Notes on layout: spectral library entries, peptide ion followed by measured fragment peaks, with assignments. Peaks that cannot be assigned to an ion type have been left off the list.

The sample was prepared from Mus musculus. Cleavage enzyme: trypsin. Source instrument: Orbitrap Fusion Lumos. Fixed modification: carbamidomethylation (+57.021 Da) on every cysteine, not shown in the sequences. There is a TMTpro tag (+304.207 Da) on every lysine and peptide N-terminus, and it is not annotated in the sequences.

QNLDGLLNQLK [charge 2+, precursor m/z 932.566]
228.134,5 <NL internal>
243.109,5 <NQ internal>
305.216,39 <whole tag>
356.196,8 <LNQ internal>
399.223,5 <LDGL internal>
405.282,21 <a1+>
433.276,51 <b1+>
451.322,78 <y1+>
519.324,15 <a2+>
547.318,56 <b2+>
564.407,43 <y2+>
632.407,21 <a3+>
660.403,32 <b3+>
675.435,11 <y3-NH3+>
692.466,23 <y3+>
758.408,8 <b4-NH3+>
775.429,100 <b4+>
789.483,8 <y4-NH3+>
806.510,42 <y4+>
832.454,62 <b5+>
917.540,46 <a6+>
919.598,33 <y5+>
924.049,5 <prec-NH3++>
945.537,69 <b6+>
1030.625,6 <a7+>
1032.675,6 <y6+>
1058.622,34 <b7+>
1089.704,33 <y7+>
1155.628,6 <b8-NH3+>
1172.667,24 <b8+>
1204.728,10 <y8+>
1300.723,18 <b9+>
1317.802,5 <y9+>
1413.820,10 <b10+>
Probability correct: 99%

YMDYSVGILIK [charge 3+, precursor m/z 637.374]
104.053,30 <immonium M>
136.076,44 <immonium Y>
305.218,28 <whole tag>
451.323,100 <y1+>
468.281,15 <b1+>
564.413,54 <y2+>
677.489,19 <y3+>
714.346,60 <b3+>
877.416,22 <b4+>
946.432,26 <b5-H2O+>
964.446,21 <b5+>
1045.510,15 <b6-H2O+>
1120.539,16 <b7+>
1121.545,18 <b7+ M+1>
Probability correct: 99%